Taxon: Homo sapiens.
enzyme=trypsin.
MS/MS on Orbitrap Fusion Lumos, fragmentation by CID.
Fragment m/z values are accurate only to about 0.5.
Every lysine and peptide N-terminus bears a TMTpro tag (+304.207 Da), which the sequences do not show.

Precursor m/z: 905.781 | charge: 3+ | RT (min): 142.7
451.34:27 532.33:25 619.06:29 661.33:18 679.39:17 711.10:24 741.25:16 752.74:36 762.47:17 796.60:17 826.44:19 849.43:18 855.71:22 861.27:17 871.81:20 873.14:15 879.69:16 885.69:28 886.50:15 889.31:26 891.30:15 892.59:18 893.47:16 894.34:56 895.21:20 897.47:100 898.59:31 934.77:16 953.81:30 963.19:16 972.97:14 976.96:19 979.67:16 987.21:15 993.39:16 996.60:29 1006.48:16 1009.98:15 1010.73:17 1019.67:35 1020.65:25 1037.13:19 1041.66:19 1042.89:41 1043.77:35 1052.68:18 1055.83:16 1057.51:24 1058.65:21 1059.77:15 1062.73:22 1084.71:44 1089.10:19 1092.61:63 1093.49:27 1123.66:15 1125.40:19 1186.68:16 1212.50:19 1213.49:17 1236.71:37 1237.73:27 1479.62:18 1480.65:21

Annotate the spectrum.
661.33 y6
762.47 y7 +T
849.43 y8 +S
996.60 y9 +F
1125.40 y10 +E
1212.50 y11 +S
1479.62 y14 +PAV
826.44 b4
897.47 b5 +A
1123.66 b7 +PE
1236.71 b8 +L
752.74 b11(2+) +PAV
1186.68 b19(2+)
1062.73 b17-H2O(2+)
898.59 b5+i
1213.49 y11+i
1237.73 b8+i

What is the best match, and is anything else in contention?
1) FNFLAPELPAVSEFSTSETMGH (0.98)